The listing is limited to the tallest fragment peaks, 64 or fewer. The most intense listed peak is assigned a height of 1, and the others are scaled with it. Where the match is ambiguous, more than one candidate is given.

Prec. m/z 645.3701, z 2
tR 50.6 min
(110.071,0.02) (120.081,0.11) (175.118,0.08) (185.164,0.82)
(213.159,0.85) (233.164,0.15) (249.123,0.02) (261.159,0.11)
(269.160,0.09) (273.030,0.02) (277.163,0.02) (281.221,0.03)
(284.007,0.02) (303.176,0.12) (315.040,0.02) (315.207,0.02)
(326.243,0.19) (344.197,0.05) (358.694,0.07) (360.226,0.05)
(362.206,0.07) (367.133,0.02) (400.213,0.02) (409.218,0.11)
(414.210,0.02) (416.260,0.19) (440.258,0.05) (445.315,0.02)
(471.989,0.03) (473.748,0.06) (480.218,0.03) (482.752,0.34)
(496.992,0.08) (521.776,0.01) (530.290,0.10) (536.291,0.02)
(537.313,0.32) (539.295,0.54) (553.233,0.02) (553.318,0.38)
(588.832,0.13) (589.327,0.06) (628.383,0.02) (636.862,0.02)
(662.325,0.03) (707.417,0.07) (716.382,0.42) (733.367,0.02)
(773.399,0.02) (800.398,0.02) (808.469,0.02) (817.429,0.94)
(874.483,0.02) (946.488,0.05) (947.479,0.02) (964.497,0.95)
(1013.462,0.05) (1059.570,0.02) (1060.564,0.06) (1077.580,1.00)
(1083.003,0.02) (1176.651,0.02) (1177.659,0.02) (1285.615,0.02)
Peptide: LVLFTYHLQR [99%]
Elemental formula: C62H96N16O14; Calculated monoisotopic mass: 1288.7292 Da; Precursor error: -2.7 ppm; Bond coverage: 9 of 9; Species: Homo sapiens; Neutral mass: 1288.726 Da; Residues whose order the peaks leave open: none
Peak identities: 1077.580: y8 | 964.497: y7 | 817.429: y6 | 213.159: b2 | 185.164: a2 | 539.295: y8²⁺ | 716.382: y5 | 553.318: y4 | 482.752: y7²⁺ | 326.243: b3 | 416.260: y3 | 233.164: internal LF-CO | 588.832: y9²⁺ | 303.176: y2 | 409.218: y6²⁺ | 120.081: imm. F | 261.159: internal LF | 530.290: y8-H2O²⁺ | 175.118: y1 | 358.694: y5²⁺ | 362.206: internal LFT | 473.748: y7-H2O²⁺ | 344.197: internal LFT-H2O | 946.488: y7-H2O | 360.226: internal VLF | 400.213: y6-H2O²⁺ | 636.862: prec-NH3²⁺ | 1177.659: y9 iso1 | 947.479: y7-NH3 | 110.071: imm. H | 414.210: internal YHL | 249.123: internal FT | 1176.651: y9 | 800.398: y6-NH3 | 1059.570: y8-H2O | 874.483: b7 | 536.291: y4-NH3

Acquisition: The biological source of the sample is Homo sapiens. Method used for fragmentation: HCD.